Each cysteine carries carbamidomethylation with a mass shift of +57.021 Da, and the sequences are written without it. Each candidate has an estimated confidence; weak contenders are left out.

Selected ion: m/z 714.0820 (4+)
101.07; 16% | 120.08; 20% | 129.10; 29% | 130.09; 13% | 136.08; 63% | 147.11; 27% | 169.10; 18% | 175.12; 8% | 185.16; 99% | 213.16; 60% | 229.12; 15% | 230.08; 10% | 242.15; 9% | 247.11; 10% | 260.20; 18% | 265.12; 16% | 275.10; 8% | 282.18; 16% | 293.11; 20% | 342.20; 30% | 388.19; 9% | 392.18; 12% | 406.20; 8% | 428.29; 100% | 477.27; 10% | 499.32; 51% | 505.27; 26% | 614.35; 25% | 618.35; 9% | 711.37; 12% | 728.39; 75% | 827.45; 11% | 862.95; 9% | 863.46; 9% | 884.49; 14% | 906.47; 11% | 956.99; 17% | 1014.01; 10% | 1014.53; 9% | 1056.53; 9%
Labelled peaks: 147.11 y1+ | 260.20 y2+ | 428.29 y4+ | 499.32 y5+ | 614.35 y6+ | 728.39 y7+ | 884.49 y9+ | 1056.53 y11+ | 213.16 b2+ | 342.20 b3+ | 505.27 b4+ | 618.35 b5+ | 129.10 y1-H2O+ | 130.09 y1-NH3+ | 711.37 y7-NH3+ | 185.16 a2+ | 477.27 a4+ | 169.10 int. AP | 229.12 int. VE | 230.08 int. ND | 242.15 int. LQ | 265.12 int. EY-CO | 275.10 int. EY-H2O | 282.18 int. PAL | 293.11 int. EY | 388.19 int. EYL-H2O | 392.18 int. VEY | 406.20 int. EYL | 101.07 imm. Q | 136.08 imm. Y
Candidate: IVEYLQSYDEITAM(+15.99)TGDGVNDAPALK plus an aluminium ion in place of three protons (+23.958 Da), site not determined
Probability correct: 90%
Precursor neutral mass: 2852.299 Da

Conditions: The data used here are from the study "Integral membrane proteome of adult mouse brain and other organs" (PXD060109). The material is from Mus musculus. Experimental condition: genotype: wild type; material: skeletal muscle; extract: integral membrane fraction (carbonate-extracted); time: adult. Proteins were cut into peptides with trypsin.